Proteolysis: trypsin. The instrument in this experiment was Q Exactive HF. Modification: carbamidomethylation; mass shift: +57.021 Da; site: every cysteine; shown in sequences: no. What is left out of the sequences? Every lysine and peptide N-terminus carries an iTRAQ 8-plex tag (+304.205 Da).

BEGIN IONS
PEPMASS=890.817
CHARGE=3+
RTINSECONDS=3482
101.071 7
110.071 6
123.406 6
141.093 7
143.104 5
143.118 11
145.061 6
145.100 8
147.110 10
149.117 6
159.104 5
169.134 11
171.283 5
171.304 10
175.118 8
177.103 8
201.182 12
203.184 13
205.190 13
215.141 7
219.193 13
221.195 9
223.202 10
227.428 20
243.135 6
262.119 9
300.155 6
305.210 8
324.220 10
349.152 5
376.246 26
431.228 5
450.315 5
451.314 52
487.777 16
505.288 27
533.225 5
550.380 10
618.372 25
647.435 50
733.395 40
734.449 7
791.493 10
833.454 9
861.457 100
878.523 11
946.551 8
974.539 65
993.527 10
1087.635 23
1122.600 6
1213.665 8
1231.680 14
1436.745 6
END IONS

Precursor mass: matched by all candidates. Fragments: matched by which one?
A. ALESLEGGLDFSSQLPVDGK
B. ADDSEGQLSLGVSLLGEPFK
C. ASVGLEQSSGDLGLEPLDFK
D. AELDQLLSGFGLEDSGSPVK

Candidate D, AELDQLLSGFGLEDSGSPVK. Matched b and y ions: 4 for A, 2 for B, 2 for C and 15 for D.

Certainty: 0.99
Fragment assignments:
y1 +K 451.314
y2 +V 550.380
y3 +P 647.435
y3++ 324.220
y5 +GS 791.493
y6 +S 878.523
y7 +D 993.527
y8 +E 1122.600
b1 +A 376.246
b2 +E 505.288
b3 +L 618.372
b4 +D 733.395
b5 +Q 861.457
b6 +L 974.539
b7 +L 1087.635
b9 +SG 1231.680
b9-H2O 1213.665
a6 946.551
int. SG 145.061
int. GFG 262.119
int. GLE 300.155
imm(Q) 101.071
cleaved tag 305.210